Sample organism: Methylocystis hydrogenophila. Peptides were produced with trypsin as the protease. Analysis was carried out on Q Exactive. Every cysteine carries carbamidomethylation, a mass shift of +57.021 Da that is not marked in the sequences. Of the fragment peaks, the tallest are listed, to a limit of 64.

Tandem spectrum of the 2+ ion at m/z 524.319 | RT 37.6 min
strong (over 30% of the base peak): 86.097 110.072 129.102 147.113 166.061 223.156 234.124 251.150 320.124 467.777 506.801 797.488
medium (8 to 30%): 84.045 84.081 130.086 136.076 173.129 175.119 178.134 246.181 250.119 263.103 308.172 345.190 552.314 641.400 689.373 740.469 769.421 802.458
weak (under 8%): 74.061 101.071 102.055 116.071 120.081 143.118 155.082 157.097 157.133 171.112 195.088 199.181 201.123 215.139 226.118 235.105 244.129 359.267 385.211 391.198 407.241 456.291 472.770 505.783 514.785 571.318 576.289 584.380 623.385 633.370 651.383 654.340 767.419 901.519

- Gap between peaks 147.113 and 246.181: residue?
  The spacing of 99.068 matches valine (V), whose residue mass is 99.068.

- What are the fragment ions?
  147.113	y1
246.181	y2
359.267	y3
584.380	y5
641.400	y6
740.469	y7
797.488	y8
467.777	y9++
251.150	b2
308.172	b3
407.241	b4
689.373	b7
345.190	b7++
802.458	b8
901.519	b9
129.102	y1-H2O
130.086	y1-NH3
223.156	a2
155.082	internal GP
157.097	internal GV
195.088	internal HG
226.118	internal PQ
84.045	Imm-Q-NH3
84.081	Imm-K-NH3
86.097	Imm-L/I
101.071	Imm-Q
110.072	Imm-H

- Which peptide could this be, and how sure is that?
  LHGVGPQLVK
Match confidence: 99%
Other possibilities: nothing close